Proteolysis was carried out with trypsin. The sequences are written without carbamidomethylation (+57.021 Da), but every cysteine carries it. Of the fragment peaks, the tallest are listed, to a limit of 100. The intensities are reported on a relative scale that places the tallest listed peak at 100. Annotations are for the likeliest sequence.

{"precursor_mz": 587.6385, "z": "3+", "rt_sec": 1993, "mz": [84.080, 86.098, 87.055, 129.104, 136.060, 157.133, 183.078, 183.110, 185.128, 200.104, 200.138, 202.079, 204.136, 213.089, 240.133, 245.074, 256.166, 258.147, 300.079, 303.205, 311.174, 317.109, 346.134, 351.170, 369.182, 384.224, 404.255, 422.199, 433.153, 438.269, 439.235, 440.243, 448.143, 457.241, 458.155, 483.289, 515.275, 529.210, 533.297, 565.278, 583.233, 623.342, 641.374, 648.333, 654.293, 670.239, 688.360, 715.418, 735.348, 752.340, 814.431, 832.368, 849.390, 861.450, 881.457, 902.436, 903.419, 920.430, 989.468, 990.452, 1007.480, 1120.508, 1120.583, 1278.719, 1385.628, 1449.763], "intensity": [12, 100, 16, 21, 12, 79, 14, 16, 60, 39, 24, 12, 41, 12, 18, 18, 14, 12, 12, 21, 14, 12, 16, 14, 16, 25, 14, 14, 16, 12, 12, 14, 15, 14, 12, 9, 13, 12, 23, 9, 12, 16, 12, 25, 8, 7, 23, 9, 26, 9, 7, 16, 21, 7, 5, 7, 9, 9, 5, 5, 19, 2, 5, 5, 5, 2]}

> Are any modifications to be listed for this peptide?
Negative.

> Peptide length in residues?
Length: 18 residues.

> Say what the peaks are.
y2 +GK: 204.136
y3 +V: 303.205
y4 +T: 404.255
y5 +E: 533.297
y6 +D: 648.333
y7 +S: 735.348
y8 +N: 849.390
y9 +A: 920.430
y10 +S: 1007.480
y11 +I: 1120.583
b2 +AI: 185.128
b3 +A: 256.166
b4 +Q: 384.224
b5 +V: 483.289
b7 +GT: 641.374
y1-H2O: 129.104
y5-H2O: 515.275
y5-H2O++: 258.147
y8-NH3: 832.368
y9-H2O: 902.436
y9-NH3: 903.419
y10-H2O: 989.468
y10-NH3: 990.452
b7-H2O: 623.342
a2: 157.133
int. AQ: 200.104
int. NS: 202.079
int. DE: 245.074
int. NSD: 317.109
int. SDET: 433.153
K-NH3 immonium: 84.080
L/I immonium: 86.098
N immonium: 87.055

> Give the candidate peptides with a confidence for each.
  AIAQVGTISANSDETVGK 0.99

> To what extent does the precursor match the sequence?
The theoretical value, m/z 587.6390, yields a relative error of -0.9 ppm.

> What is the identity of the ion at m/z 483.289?
Identity of m/z 483.289: b5 - the first 5 residues (AIAQV), charge 1+.

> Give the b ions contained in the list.
b2, b3, b4, b5 and b7.